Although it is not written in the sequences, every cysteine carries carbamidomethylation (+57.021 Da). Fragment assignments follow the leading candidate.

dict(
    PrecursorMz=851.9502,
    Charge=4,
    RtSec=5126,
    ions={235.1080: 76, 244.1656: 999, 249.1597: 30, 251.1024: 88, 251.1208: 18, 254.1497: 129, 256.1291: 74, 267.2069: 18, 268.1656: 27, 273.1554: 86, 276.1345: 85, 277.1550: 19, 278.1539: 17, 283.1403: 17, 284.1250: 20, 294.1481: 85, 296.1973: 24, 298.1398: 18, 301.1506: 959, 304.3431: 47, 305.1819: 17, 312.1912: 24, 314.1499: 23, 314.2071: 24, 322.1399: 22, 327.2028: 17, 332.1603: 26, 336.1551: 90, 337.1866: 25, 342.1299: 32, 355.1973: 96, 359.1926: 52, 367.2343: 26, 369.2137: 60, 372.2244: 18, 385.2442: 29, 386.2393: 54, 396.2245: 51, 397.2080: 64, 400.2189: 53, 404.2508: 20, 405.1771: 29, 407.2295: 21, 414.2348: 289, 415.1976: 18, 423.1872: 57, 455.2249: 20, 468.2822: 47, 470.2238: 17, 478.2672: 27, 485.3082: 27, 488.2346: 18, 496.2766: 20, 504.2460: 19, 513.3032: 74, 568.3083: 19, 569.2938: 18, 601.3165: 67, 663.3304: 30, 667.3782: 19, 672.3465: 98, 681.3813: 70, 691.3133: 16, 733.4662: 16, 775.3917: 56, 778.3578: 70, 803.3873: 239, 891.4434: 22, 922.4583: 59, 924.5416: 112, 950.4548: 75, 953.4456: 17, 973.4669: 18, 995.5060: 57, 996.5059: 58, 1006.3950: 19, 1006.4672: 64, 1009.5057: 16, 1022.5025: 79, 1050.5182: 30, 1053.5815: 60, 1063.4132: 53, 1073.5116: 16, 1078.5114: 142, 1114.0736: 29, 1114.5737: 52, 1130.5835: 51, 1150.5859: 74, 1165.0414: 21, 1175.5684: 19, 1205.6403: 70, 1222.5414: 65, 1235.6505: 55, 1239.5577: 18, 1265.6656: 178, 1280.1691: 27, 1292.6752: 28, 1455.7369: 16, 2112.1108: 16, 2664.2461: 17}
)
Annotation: 244.1656 [y2 +PK], 359.1926 [y3 +D], 488.2346 [y4 +E], 601.3165 [y5 +L], 924.5416 [y8 +PLL], 1053.5815 [y9 +E], 1265.6656 [y11 +PD], 1130.5835 [y20 2+], 1235.6505 [y22 2+ +PL], 301.1506 [b3 +SNV], 414.2348 [b4 +L], 513.3032 [b5 +V], 470.2238 [y4-H2O], 283.1403 [b3-H2O], 284.1250 [b3-NH3], 396.2245 [b4-H2O], 397.2080 [b4-NH3], 496.2766 [b5-NH3], 667.3782 [b7-H2O], 273.1554 [a3], 386.2393 [a4], 485.3082 [a5], 235.1080 [internal AY], 251.1024 [internal YS], 268.1656 [internal PLG], 296.1973 [internal LVT-H2O], 314.2071 [internal LVT], 322.1399 [internal AYS], 327.2028 [internal NVL], 336.1551 [internal TAY], 342.1299 [internal PDE], 355.1973 [internal SPLG], 385.2442 [internal LVTA], 423.1872 [internal TAYS], 681.3813 [internal PLLLED]
Best hit: SNVLVTAYSPLGSPDRPWAKPDEPLLLEDPK, good, 90%
Matched intensity: 59%; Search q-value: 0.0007; Precursor neutral mass: 3403.772 Da; Residues the ladder does not order: S1-V3, T6-S9, P10-L11, G12-K20, P21-D22, P24-L26, P30-K31
Probable co-eluting peptide: FRAPEAMFQPSFLGMESAGIHETTYNSIM(ox)K, charge 4, m/z 852.40; its peaks: 294.1481 [y2], 407.2295 [y3], 672.3465 [b6], 803.3873 [b7], 950.4548 [b8], 973.4669 [y8], 1078.5114 [b9], 1175.5684 [b10]

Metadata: Digestion enzyme: trypsin. The instrument used was Q Exactive.